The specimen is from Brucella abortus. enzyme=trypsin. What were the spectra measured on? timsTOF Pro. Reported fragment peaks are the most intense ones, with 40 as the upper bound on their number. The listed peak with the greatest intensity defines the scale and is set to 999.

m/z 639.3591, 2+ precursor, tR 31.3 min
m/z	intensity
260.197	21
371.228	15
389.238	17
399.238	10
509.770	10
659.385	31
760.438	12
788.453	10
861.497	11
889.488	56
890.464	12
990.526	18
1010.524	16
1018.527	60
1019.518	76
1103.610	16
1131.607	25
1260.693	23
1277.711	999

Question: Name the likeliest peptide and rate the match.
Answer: IREFLTEELK (confidence 99%)

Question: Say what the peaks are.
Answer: 260.197 -> y2; 389.238 -> y3; 399.238 -> b3; 659.385 -> b5; 760.438 -> b6; 889.488 -> b7; 1018.527 -> b8; 509.770 -> b8^2; 1131.607 -> b9; 371.228 -> y3-18; 990.526 -> y8-18; 1103.610 -> a9; 1277.711 -> precursor

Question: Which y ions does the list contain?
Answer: y2 and y3.

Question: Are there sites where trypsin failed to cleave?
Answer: 1 missed, following R2.